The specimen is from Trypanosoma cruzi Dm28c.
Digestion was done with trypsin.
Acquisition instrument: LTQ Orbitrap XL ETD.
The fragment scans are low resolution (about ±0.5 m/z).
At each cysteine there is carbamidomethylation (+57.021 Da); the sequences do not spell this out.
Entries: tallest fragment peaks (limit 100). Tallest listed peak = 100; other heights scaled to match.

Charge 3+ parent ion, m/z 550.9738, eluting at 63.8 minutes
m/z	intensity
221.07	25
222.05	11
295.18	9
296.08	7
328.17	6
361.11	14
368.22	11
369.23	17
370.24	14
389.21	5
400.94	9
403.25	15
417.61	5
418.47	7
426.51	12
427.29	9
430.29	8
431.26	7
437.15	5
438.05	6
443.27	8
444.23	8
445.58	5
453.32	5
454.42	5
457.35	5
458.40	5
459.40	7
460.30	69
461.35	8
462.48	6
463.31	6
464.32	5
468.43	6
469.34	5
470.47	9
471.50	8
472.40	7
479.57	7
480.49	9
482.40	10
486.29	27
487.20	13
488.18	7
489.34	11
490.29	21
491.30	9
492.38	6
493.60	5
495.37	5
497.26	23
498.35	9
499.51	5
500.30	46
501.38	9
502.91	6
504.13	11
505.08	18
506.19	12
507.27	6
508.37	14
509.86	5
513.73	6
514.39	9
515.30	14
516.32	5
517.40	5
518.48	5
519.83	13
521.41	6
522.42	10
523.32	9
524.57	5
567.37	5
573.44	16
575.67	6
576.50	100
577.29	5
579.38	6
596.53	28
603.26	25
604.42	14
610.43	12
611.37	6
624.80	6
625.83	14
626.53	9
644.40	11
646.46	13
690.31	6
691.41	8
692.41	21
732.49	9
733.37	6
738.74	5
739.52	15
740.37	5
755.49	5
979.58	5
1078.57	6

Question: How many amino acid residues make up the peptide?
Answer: 16 amino acid residues.

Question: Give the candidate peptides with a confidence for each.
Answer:
1) ATDLVPPEIAALGVER - 99%

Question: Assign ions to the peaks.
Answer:
ion	m/z
y3 +VER	403.25
y4 +G	460.30
y5 +L	573.44
y6 +A	644.40
y11^2	576.50
y12^2 +V	625.83
b5	500.30
b11	1078.57
b12^2 +L	596.53
b6-H2O	579.38
y4 iso1	461.35
b5 iso1	501.38

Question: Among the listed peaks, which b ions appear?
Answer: b5, b11 and b12.

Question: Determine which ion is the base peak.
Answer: Ion: y11^2. m/z: 576.50. Corresponds to the last 11 residues (PPEIAALGVER), charge 2+.

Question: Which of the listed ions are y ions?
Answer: y3, y4, y5, y6, y11 and y12.